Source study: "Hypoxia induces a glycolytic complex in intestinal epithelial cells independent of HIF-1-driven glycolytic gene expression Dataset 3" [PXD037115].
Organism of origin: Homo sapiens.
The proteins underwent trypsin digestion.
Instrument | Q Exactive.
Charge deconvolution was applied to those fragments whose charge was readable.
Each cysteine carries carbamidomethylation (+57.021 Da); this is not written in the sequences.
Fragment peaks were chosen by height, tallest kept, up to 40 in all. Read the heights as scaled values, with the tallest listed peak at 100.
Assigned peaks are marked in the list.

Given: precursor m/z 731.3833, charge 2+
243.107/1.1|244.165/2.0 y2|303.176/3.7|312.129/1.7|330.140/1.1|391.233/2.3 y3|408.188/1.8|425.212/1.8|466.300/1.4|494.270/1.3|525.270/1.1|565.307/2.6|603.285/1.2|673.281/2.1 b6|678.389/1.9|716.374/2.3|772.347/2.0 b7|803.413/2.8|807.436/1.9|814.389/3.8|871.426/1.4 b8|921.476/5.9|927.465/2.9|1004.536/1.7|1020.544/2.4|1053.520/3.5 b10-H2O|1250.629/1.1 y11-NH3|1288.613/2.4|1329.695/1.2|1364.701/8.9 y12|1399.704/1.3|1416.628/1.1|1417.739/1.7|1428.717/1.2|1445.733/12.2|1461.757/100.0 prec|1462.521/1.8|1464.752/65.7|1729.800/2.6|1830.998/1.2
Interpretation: PPEGYEVVTVFPK (probable)
Mods: none
Elemental formula: C70H104N14O20
Calculated mass: 1460.7551 Da
Precursor error: -2.1 ppm
Explained intensity: 47%
Backbone bonds with an ion: 6 of 12
From protein: PDZ and LIM domain protein 1 (PDLIM1, O00151)
Protein positions: 317-329
Species: Homo sapiens
Measured neutral mass: 1460.752 Da
Termini: one end was not made by the enzyme
Order taken from the database: P2-E6, T9-V10, P12-K13